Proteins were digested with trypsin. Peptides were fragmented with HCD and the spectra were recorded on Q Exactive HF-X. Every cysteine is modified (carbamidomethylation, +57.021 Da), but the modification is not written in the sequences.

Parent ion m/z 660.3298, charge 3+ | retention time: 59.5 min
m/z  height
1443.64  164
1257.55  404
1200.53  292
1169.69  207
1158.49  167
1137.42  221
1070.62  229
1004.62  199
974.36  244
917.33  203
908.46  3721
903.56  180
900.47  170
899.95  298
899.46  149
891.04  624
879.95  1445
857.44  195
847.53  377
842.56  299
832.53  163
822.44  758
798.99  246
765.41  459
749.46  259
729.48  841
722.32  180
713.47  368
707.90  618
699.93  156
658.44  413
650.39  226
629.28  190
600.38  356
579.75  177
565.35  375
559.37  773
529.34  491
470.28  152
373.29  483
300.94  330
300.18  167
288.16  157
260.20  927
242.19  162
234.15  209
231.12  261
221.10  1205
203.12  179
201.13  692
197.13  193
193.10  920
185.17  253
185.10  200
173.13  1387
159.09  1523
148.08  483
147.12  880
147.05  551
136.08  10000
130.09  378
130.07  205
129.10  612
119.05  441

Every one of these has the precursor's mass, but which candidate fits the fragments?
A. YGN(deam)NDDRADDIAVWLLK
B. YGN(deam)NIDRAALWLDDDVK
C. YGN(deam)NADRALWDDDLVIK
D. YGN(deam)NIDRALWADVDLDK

Answer: A
The b and y ions that match come to 15 for A, 6 for B, 7 for C and 6 for D.

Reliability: 0.95
Close rivals: YGNN(deam)DDRADDIAVWLLK, probability 0.05
Matched peaks, taking the likeliest candidate: y1-H2O (129.10) | y1-NH3 (130.09) | immonium Y (136.08) | y1 (147.12) | immonium W (159.09) | a2 (193.10) | b2 (221.10) | y2-H2O (242.19) | y2 (260.20) | internal-WL (300.18) | y3 (373.29) | internal-IAVW (470.28) | y4 (559.37) | y11²⁺ (650.39) | y5 (658.44) | y12²⁺ (707.90) | y6 (729.48) | y13²⁺ (765.41) | y14²⁺ (822.44) | y7 (842.56) | y15²⁺ (879.95) | y16-H2O²⁺ (899.46) | y16-NH3²⁺ (899.95) | y16²⁺ (908.46) | b10 (1137.42)